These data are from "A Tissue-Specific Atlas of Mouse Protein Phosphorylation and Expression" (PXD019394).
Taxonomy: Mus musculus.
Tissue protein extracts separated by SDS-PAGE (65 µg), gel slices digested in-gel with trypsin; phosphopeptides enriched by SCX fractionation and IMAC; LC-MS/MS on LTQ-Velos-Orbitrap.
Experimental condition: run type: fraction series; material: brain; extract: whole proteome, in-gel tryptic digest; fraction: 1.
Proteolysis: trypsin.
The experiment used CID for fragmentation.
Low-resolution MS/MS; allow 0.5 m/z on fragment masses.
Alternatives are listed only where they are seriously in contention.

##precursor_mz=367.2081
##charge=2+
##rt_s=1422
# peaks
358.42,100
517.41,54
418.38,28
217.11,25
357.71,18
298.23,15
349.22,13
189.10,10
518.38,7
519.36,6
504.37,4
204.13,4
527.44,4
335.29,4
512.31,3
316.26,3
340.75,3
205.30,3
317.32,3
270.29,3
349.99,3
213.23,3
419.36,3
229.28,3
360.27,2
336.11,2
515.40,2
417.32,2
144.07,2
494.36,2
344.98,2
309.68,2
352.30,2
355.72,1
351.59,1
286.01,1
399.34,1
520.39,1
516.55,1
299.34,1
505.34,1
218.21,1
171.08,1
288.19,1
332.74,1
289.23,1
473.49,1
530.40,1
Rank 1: DTVTIGK
Probability correct: 95%
Mass error: -0.2 ppm | Matched intensity: 72% | Protein match: DmX-like protein 2 (Dmxl2, Q8BPN8) | Organism: Mus musculus
Fragment annotation:
  204.13 y2 +GK
  317.32 y3 +I
  418.38 y4 +T
  517.41 y5 +V
  217.11 b2 +DT
  316.26 b3 +V
  417.32 b4 +T
  298.23 b3-H2O
  512.31 b5-H2O
  189.10 a2
  358.42 precursor-H2O 2+
  419.36 y4 isotope
  518.38 y5 isotope